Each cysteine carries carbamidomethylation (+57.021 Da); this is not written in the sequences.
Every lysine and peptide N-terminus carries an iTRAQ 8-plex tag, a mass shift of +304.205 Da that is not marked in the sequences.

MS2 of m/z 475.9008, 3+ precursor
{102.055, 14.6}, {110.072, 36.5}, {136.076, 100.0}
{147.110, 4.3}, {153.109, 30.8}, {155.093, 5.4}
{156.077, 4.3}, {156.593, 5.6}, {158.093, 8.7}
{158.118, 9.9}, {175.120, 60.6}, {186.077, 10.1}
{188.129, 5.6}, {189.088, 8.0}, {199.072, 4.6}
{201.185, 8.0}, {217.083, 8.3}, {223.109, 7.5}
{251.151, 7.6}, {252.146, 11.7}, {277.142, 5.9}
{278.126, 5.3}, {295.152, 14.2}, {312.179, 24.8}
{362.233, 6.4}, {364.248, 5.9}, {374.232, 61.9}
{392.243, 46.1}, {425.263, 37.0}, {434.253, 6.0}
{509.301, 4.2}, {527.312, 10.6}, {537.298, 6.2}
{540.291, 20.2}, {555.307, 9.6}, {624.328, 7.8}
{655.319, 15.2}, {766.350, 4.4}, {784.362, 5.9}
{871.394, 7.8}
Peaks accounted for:
175.120,y1 +R
312.179,y2 +H
156.593,y2++
425.263,y3 +I
540.291,y4 +D
655.319,y5 +D
784.362,y6 +E
871.394,y7 +S
392.243,b1 +S
555.307,b2 +Y
158.093,y1-NH3
295.152,y2-NH3
766.350,y6-H2O
537.298,b2-H2O
624.328,b3-H2O
364.248,a1
527.312,a2
189.088,internal SE-CO
199.072,internal SE-H2O
217.083,internal SE
251.151,internal IH
102.055,E immonium
110.072,H immonium
136.076,Y immonium
Candidate peptides:
1. SYSEDDIHR | very strong
Matched intensity: 71% | Cleavages seen: 8 of 8 | Observed mass: 1424.681 Da | Order taken from the database: none

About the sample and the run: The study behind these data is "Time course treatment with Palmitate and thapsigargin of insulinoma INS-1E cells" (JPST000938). Species of origin: Rattus rattus. Recorded for this sample: material: INS-1E insulinoma cells; strain: INS-1E. Proteins were proteolysed with trypsin. The mass spectrometer used was LTQ Orbitrap Velos, with HCD as the fragmentation method.